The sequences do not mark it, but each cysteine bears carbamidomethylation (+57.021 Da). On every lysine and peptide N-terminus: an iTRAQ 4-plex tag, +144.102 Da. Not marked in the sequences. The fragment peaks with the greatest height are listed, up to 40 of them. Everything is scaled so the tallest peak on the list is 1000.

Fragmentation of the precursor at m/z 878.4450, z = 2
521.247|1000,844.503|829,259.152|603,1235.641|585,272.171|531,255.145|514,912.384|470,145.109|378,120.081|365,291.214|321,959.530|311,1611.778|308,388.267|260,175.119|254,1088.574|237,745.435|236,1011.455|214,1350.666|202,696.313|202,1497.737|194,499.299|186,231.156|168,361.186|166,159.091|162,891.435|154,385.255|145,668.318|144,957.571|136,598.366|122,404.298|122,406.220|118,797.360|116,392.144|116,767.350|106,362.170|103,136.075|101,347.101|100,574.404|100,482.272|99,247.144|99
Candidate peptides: {"NFDFEDVFVNIPR": 0.99}
Elemental formula: C79[13C]3H118N19[15N]O23; Monoisotopic mass: 1754.8750 Da; Intensity explained: 80%; Bond coverage: 12 of 12; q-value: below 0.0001; Protein's organism: Mus musculus; Precursor neutral mass: 1754.875 Da
Labelled peaks: y1 at 175.119; y2 at 272.171; y3 at 385.255; y4 at 499.299; y5 at 598.366; y6 at 745.435; y7 at 844.503; y8 at 959.530; y9 at 1088.574; y10 at 1235.641; y11 at 1350.666; y12 at 1497.737; b1 at 259.152; b2 at 406.220; b3 at 521.247; b4 at 668.318; b5 at 797.360; b6 at 912.384; b7 at 1011.455; y2-NH3 at 255.145; y4-NH3 at 482.272; a1 at 231.156; internal VF at 247.144; internal FVN at 361.186; internal DVF at 362.170; internal DFE at 392.144; F immonium at 120.081; cleaved tag at 145.109

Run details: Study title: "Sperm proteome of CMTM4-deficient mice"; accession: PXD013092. Organism(s): Mus musculus. The proteins were cleaved with trypsin. Acquired on Q Exactive.